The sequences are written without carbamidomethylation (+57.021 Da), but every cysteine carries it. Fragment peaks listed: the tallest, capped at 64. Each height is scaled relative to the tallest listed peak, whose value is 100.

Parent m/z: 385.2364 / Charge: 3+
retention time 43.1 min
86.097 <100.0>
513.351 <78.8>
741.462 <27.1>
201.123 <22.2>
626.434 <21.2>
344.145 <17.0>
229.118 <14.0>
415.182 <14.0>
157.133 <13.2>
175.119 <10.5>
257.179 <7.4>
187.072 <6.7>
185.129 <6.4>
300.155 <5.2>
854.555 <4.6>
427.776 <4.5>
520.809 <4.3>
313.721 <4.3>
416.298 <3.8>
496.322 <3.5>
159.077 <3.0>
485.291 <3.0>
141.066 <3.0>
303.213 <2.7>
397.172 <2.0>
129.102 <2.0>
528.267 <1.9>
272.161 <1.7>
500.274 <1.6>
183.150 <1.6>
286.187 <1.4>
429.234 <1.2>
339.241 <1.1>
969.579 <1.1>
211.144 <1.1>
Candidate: IADLDIPIKR
P(correct): 99%
Modifications: none
Formula: C52H92N14O15
Mass error: +0.6 ppm
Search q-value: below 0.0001
Precursor neutral mass: 1152.687 Da
Annotation: 175.119 y1 | 303.213 y2 | 416.298 y3 | 513.351 y4 | 257.179 y4++ | 626.434 y5 | 313.721 y5++ | 741.462 y6 | 854.555 y7 | 427.776 y7++ | 969.579 y8 | 485.291 y8++ | 520.809 y9++ | 185.129 b2 | 300.155 b3 | 528.267 b5 | 286.187 y2-NH3 | 496.322 y4-NH3 | 157.133 a2 | 272.161 a3 | 500.274 a5 | 159.077 int(AD-CO) | 183.150 int(IP-CO) | 187.072 int(AD) | 201.123 int(DL-CO) | 211.144 int(IP) | 229.118 int(DL) | 339.241 int(PIK) | 344.145 int(DLD) | 415.182 int(ADLD) | 86.097 immonium L/I

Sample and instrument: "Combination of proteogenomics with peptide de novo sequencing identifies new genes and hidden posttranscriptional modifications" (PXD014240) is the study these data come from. The sample comes from Sordaria macrospora. Sample conditions: strain: R19027 (wild type); genotype: wild type; genome: PRJNA391581; material: mycelium; time: 7 days; medium: BMM liquid medium; method: trypsin digestion, pH 8. Digestion enzyme: trypsin.